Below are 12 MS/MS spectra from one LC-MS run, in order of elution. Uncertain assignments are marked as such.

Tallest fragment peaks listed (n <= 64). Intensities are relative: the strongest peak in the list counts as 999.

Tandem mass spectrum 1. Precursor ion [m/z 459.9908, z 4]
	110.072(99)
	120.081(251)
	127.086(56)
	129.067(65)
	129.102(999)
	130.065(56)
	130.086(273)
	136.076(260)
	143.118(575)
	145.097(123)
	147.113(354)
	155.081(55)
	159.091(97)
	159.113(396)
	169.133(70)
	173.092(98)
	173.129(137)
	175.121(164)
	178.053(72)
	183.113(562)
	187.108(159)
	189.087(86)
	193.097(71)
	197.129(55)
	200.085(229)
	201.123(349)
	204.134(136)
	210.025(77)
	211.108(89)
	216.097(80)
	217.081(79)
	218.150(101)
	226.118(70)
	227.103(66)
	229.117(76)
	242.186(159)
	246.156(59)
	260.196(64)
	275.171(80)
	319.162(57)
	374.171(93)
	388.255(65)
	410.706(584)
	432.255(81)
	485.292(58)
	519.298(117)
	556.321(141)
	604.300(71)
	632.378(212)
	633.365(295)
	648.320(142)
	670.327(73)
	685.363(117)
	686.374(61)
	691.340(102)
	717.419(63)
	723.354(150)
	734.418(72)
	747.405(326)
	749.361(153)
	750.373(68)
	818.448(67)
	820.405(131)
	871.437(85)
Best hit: EVDTTKGENKTPEFIK with an M+1 precursor (prob. 90%)
What each peak is: {"F immonium": 120.081, "y1-H2O": 129.102, "y1-NH3": 130.086, "y1": 147.113, "a2": 201.123, "y3++": 204.134, "b2-H2O": 211.108, "b2": 229.117, "y2-H2O": 242.186, "y2": 260.196, "y5": 633.365, "y6": 734.418}

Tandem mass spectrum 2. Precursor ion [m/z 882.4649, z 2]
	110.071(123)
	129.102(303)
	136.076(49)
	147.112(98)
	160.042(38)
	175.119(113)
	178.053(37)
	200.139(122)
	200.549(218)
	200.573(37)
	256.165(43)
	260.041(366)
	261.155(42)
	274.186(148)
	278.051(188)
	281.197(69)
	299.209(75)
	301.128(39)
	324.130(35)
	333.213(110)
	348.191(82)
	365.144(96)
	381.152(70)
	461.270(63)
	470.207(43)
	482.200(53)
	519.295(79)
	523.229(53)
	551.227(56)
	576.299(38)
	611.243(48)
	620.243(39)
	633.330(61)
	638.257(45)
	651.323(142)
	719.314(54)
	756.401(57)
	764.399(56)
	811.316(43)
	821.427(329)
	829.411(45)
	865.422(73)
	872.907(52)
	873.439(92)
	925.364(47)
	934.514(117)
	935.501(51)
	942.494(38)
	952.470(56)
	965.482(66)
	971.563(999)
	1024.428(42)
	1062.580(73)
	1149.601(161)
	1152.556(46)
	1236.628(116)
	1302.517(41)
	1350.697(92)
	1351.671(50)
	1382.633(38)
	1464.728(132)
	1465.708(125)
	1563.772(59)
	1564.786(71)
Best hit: AKVNNSSQIGLGYQQR with an M+1 precursor (prob. 99%)
What each peak is: {"Y immonium": 136.076, "y1": 175.119, "b2": 200.139, "b3-H2O": 281.197, "b3": 299.209, "y5": 651.323, "y6": 764.399, "y7": 821.427, "b8": 829.411, "parent-NH3++": 873.439, "y8": 934.514, "b9": 942.494, "y9": 1062.580, "y10": 1149.601, "y11": 1236.628, "y12": 1350.697, "y13": 1464.728, "y14": 1563.772, "y14 isotope": 1564.786}

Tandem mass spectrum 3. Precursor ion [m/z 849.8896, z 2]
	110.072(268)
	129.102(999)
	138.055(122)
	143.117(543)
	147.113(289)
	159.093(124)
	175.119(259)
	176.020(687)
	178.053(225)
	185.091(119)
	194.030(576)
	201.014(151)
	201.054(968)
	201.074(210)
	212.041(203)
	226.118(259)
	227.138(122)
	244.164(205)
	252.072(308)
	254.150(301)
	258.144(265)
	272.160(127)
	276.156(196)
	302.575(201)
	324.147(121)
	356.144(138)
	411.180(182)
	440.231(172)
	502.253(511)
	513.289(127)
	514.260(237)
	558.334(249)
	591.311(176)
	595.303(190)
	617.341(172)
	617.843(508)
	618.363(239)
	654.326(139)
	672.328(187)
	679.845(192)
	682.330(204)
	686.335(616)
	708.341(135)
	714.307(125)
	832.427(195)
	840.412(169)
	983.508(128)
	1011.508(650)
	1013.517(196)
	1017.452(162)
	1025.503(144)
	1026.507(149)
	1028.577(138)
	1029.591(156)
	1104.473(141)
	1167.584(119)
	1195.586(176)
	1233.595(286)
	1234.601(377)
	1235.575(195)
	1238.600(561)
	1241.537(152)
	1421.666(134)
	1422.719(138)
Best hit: [Carbamidomethyl]-LTWHSPTNDENKAE (prob. 35%); or something else (prob. 65%)
What each peak is: {"H immonium": 110.072, "a1": 143.117, "W immonium": 159.093, "a2": 244.164, "b2-H2O": 254.150, "b2": 272.160, "b3-H2O": 440.231, "b4": 595.303, "b5": 682.330, "y12++": 714.307, "y9": 1017.452, "y10": 1104.473, "y11": 1241.537}

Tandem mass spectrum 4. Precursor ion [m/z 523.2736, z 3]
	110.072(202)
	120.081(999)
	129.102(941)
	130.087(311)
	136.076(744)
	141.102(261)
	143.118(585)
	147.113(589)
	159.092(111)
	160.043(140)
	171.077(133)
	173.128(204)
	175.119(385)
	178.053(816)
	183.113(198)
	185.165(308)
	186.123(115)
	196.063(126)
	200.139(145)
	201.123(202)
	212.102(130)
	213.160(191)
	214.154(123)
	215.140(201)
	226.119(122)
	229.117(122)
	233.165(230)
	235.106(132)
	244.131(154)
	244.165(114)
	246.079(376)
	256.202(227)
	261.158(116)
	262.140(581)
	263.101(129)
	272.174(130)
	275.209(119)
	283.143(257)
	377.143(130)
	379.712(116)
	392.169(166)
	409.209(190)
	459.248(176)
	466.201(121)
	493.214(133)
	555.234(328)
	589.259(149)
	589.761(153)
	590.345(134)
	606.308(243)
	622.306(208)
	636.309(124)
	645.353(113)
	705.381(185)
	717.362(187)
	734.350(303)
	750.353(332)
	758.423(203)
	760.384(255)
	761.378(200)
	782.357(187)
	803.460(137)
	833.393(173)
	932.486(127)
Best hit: [Carbamidomethyl]-HVGDLGNIVSEDKK (prob. 30%); or H[Carbamidomethyl]VGDLGNIVSEDKK (prob. 5%); or something else (prob. 65%)
Localization is not certain.
What each peak is for the first candidate: {"H immonium": 110.072, "y1-H2O": 129.102, "y1-NH3": 130.087, "y1": 147.113, "y2": 275.209, "b4": 466.201, "y5": 606.308, "b6": 636.309, "y6": 705.381, "b7": 750.353}

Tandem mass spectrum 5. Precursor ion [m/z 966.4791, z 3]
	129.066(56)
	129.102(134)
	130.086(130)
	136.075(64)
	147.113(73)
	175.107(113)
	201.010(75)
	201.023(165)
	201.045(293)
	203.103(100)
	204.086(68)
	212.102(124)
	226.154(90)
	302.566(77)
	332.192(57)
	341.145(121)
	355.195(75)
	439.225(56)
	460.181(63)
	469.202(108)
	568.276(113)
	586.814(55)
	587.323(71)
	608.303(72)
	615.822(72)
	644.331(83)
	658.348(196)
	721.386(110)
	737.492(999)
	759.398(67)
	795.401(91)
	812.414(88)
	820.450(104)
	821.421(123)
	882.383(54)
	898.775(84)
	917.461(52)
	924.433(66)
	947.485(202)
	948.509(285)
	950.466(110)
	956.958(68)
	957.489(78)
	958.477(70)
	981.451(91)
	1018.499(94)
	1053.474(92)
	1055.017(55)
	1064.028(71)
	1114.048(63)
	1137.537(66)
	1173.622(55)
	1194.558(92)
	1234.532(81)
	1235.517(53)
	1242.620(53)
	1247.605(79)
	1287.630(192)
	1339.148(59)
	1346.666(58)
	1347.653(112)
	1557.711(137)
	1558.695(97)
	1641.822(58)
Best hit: TTPNEQVQVEEPKEPTATSATPQQASK with an M+1 precursor (prob. 90%)
What each peak is: {"y1-H2O": 129.102, "y1-NH3": 130.086, "y1": 147.113, "a2": 175.107, "b2": 203.103, "internal PNE": 341.145, "internal EPK": 355.195, "internal PNEQ": 469.202, "y13++": 644.331, "y6": 658.348, "y7": 759.398, "y8-H2O": 812.414, "y16++": 821.421, "y25+++": 898.775, "y9": 917.461, "y18++": 950.466, "b18-H2O++": 981.451, "y10": 1018.499, "y20-H2O++": 1055.017, "y20++": 1064.028, "y13": 1287.630, "y25-NH3++": 1339.148, "y25++": 1347.653, "y16": 1641.822}

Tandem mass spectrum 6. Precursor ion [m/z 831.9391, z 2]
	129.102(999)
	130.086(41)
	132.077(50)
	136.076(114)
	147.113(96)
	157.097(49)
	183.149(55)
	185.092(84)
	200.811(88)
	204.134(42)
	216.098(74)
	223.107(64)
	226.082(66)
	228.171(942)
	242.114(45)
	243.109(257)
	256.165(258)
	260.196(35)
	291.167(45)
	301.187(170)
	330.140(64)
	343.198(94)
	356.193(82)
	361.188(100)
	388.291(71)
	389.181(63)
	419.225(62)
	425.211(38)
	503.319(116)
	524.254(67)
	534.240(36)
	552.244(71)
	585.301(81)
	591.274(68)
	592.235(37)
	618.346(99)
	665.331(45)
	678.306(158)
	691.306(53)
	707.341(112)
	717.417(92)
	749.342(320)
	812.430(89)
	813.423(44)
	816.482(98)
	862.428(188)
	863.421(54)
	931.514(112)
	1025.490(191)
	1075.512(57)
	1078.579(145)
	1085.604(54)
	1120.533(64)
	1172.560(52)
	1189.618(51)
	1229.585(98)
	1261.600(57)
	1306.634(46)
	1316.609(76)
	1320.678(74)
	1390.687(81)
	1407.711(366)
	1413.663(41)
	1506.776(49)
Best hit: [Carbamidomethyl]-VVSNQFDVVDDKIK (prob. 85%); or something else (prob. 15%)
What each peak is: {"a1": 129.102, "y1-NH3": 130.086, "y1": 147.113, "b1": 157.097, "a2": 228.171, "internal NQ": 243.109, "b2": 256.165, "y2": 260.196, "internal SNQ": 330.140, "b3": 343.198, "y3": 388.291, "y4": 503.319, "b5": 585.301, "y5": 618.346, "y6": 717.417, "y7": 816.482, "y8": 931.514, "y9": 1078.579, "y10-NH3": 1189.618, "y11": 1320.678, "y12-NH3": 1390.687, "y12": 1407.711, "y13": 1506.776}

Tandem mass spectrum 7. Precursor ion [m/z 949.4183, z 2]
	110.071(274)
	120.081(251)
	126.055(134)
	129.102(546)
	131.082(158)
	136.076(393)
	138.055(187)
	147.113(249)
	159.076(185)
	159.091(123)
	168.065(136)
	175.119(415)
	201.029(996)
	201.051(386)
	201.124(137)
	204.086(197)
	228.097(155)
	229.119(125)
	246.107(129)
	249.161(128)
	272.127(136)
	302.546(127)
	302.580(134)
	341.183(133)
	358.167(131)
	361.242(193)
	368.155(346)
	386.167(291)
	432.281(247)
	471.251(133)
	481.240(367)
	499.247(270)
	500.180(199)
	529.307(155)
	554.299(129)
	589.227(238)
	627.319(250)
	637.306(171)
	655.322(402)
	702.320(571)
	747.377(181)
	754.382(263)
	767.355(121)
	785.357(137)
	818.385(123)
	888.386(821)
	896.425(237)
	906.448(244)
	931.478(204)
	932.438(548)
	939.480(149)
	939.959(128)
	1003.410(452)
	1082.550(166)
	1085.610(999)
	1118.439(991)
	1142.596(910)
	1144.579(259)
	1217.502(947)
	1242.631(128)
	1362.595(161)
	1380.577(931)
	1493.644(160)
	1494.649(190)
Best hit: SASGTLYVDDGESYNYR with an M+1 precursor (prob. 99%)
What each peak is: {"a2": 131.082, "Y immonium": 136.076, "b2": 159.076, "y1": 175.119, "b3-H2O": 228.097, "b3": 246.107, "b5-H2O": 386.167, "b6-H2O": 499.247, "y5": 702.320, "y7": 888.386, "y8": 1003.410, "y9": 1118.439, "y10": 1217.502, "y11": 1380.577, "y12": 1493.644, "y12 isotope": 1494.649}

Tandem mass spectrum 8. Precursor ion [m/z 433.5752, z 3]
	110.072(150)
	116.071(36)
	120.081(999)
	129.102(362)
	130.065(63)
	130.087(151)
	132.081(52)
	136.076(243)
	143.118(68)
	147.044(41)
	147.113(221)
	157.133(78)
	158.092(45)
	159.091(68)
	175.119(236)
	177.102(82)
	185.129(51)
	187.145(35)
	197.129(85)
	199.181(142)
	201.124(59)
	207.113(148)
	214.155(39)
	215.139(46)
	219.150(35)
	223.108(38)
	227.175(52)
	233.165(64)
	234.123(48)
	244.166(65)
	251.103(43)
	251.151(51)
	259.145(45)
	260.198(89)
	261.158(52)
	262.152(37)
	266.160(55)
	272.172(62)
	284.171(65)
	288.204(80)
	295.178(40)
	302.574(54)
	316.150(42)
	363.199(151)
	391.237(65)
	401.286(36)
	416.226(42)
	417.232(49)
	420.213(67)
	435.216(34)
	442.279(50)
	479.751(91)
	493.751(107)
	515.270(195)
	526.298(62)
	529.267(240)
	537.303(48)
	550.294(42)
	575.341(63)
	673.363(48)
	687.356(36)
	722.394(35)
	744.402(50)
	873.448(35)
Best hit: QLALEAFEIHK (prob. 90%)
What each peak is: {"H immonium": 110.072, "F immonium": 120.081, "y1-H2O": 129.102, "y1-NH3": 130.087, "y1": 147.113, "a2": 214.155, "y2-H2O": 266.160, "y2": 284.171, "b3-H2O": 295.178, "y4": 526.298, "b5-H2O": 537.303, "y5": 673.363, "y6": 744.402, "y7": 873.448}

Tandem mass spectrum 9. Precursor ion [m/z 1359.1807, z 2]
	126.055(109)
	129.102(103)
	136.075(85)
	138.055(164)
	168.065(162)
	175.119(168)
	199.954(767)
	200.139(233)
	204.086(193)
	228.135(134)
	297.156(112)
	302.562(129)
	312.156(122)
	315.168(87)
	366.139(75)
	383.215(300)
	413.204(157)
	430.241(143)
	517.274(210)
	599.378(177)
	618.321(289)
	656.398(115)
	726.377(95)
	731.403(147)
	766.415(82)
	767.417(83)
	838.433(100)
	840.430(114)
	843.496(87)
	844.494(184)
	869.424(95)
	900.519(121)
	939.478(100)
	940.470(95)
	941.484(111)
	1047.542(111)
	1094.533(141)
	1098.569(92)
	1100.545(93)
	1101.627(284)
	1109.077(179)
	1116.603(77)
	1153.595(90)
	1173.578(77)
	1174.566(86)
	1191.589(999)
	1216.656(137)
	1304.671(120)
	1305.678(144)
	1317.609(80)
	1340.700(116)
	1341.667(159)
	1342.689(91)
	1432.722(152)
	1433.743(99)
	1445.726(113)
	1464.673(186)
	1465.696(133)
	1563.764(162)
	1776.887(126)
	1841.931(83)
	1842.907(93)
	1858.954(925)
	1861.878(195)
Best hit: TPVDIAENVNVVC[Carbamidomethyl]LPPQGTNVDHAR with an M+2 precursor (prob. 90%)
What each peak is: {"y1": 175.119, "internal TNV-H2O": 297.156, "internal PVD": 312.156, "internal TNV": 315.168, "y3": 383.215, "b4": 413.204, "y8": 869.424, "b9": 939.478, "y10": 1094.533, "y11-H2O": 1173.578, "y11-NH3": 1174.566, "y11": 1191.589, "y12": 1304.671, "y12 isotope": 1305.678, "y14": 1563.764, "y16": 1776.887}

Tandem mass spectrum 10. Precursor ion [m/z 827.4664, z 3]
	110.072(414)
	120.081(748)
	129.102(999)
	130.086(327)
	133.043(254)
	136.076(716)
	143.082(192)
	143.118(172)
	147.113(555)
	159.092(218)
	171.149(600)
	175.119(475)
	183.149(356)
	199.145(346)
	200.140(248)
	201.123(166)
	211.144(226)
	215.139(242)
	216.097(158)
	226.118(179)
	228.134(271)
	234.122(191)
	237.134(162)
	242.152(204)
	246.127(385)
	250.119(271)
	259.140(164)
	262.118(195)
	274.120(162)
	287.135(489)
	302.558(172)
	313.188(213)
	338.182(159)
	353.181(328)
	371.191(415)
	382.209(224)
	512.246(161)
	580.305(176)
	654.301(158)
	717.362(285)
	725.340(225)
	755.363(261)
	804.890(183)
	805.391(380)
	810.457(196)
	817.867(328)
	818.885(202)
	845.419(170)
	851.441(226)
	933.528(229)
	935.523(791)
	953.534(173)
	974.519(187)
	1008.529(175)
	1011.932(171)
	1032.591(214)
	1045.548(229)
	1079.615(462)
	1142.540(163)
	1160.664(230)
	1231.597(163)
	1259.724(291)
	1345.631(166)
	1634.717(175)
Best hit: IGTGAPIPTGANAVVQVEDTTVLKK with an M+1 precursor (prob. 90%)
What each peak is: {"y1-H2O": 129.102, "y1-NH3": 130.086, "a2": 143.118, "y1": 147.113, "b5-H2O": 382.209, "y8": 933.528, "y18++": 935.523, "y9": 1032.591, "y10": 1160.664, "y11": 1259.724}

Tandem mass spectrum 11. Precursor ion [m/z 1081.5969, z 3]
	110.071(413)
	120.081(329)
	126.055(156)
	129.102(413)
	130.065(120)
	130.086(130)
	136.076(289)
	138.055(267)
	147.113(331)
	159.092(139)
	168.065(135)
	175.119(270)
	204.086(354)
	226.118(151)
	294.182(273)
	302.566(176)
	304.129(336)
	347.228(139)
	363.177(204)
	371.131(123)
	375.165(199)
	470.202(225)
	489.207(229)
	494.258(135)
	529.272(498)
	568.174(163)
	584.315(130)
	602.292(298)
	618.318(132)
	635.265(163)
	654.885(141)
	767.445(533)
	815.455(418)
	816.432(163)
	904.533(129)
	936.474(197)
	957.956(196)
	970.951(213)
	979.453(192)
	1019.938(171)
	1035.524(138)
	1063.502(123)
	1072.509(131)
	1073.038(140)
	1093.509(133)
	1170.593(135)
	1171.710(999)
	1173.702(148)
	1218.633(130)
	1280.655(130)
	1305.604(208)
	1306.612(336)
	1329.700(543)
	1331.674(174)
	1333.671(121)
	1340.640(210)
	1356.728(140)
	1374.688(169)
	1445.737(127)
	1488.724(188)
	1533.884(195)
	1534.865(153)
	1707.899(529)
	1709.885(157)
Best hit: TGRVDPNLSQVINVVDPQHPAVVITTITTR with an M+2 precursor (prob. 90%)
What each peak is: {"H immonium": 110.071, "y1": 175.119, "internal PQH": 363.177, "b5": 529.272, "b11++": 584.315, "y12++": 654.885, "y14++": 767.445, "y15-NH3++": 816.432, "y8": 904.533, "b19++": 1035.524, "y11": 1171.710, "b23++": 1218.633, "y14": 1533.884, "b16": 1707.899}

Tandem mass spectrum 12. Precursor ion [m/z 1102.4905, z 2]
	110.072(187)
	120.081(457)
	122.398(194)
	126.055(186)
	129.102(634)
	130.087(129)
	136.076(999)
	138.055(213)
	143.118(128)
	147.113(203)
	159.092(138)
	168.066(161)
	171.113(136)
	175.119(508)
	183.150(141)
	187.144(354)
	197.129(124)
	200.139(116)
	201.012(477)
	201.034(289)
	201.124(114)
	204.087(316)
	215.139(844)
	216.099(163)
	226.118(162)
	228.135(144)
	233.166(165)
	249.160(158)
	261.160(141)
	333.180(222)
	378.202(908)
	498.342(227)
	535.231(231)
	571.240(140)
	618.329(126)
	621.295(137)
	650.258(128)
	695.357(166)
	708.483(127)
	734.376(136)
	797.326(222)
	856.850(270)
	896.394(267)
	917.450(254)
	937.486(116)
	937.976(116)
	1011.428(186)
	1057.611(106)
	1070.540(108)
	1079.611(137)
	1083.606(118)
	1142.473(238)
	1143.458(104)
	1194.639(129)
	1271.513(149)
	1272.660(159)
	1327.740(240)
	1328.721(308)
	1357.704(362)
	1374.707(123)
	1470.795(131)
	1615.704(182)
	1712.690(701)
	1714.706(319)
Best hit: TLYLPTNEEMDVFDC[Carbamidomethyl]AER with an M+1 precursor (prob. 99%)
What each peak is: {"F immonium": 120.081, "Y immonium": 136.076, "y1": 175.119, "a2": 187.144, "b2-H2O": 197.129, "b2": 215.139, "internal TN": 216.099, "b3": 378.202, "y4": 535.231, "internal PTNEE": 571.240, "y5": 650.258, "y6": 797.326, "y14++": 856.850, "y7": 896.394, "y8": 1011.428, "y9": 1142.473, "y10": 1271.513, "y14": 1712.690}

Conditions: Organism(s): Tenebrio molitor. The study profiles the proteomes of adult yellow mealworm gonads to follow reproductive ageing. Ovaries and testes were taken from one eclosion cohort at 1, 20 and 50 days after eclosion: newly emerged adults, peak oviposition and post-peak. Experimental condition: material: ovary; time: 1 days post-eclosion. The enzyme used for digestion was trypsin. These are HCD spectra acquired on Q Exactive HF.